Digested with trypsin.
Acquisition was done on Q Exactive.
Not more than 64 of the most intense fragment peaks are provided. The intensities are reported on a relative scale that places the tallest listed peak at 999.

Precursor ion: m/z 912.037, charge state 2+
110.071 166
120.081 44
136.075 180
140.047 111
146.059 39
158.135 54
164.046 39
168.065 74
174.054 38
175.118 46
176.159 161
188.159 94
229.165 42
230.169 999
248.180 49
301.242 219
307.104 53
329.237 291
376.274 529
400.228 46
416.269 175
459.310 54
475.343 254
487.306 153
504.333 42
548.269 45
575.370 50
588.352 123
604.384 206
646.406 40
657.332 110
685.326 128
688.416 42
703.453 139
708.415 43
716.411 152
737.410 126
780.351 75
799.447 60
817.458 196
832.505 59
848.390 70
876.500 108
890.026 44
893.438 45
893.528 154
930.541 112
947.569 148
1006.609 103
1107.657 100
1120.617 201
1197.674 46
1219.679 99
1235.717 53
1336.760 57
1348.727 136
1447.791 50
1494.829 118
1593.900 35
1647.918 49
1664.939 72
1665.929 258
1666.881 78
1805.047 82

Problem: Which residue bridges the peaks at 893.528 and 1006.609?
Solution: Measured gap 113.081 versus residue mass 113.084: a match to leucine or isoleucine (L/I).

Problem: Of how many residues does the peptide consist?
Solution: Number of residues: 12.

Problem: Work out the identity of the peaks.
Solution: y1 = 376.274, y2 = 475.343, y3 = 604.384, y4 = 703.453, y5 = 893.528, y6 = 1006.609, y7 = 1107.657, y8 = 1235.717, y9 = 1336.760, y11 = 1494.829, b1 = 329.237, b2 = 416.269, b3 = 487.306, b4 = 588.352, b5 = 716.411, b6 = 817.458, b7 = 930.541, b8 = 1120.617, b9 = 1219.679, b10 = 1348.727, b11 = 1447.791, y5-NH3 = 876.500, b6-H2O = 799.447, a1 = 301.242, a3 = 459.310, a5 = 688.416, cleaved tag = 230.169

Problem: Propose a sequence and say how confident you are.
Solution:
1. [+229.1629]-VSATQTLW[+3.9949]VEVK[+229.1629], 0.90

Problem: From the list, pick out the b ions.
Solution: b1, b2, b3, b4, b5, b6, b7, b8, b9, b10 and b11.

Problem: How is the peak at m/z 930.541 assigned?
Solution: The peak at m/z 930.541 comes from b7, that is, the first 7 residues (VSATQTL), charge 1+.